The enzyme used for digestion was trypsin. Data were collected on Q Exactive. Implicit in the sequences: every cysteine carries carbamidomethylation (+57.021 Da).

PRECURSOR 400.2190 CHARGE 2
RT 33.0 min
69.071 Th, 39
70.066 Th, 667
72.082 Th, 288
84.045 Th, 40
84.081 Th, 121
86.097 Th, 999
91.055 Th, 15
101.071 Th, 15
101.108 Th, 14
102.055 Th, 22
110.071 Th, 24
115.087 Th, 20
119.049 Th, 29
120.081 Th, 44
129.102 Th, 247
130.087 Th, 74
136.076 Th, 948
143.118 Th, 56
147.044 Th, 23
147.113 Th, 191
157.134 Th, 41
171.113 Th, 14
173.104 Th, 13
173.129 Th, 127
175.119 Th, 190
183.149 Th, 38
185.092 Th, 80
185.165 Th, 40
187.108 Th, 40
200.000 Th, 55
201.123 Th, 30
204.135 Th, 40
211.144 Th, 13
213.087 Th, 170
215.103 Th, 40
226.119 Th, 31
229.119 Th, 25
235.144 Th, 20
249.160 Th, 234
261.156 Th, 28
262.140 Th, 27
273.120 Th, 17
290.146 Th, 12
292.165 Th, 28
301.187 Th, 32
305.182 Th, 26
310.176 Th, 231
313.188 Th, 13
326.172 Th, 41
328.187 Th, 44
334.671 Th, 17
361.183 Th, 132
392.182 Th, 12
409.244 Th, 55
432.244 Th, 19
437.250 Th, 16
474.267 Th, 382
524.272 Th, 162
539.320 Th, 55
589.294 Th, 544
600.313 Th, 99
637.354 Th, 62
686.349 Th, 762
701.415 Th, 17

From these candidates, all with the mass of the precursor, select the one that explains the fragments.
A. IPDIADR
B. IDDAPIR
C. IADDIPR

The answer is A.

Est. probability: 0.99
Annotation: immonium P 70.066 | immonium L/I 86.097 | y1+ 175.119 | a2+ 183.149 | int PD-CO 185.092 | int DI-CO 201.123 | b2+ 211.144 | int PD 213.087 | int DI 229.119 | y2-NH3+ 273.120 | y2+ 290.146 | b3+ 326.172 | y6-H2O++ 334.671 | y3+ 361.183 | y4+ 474.267 | y5+ 589.294 | y6+ 686.349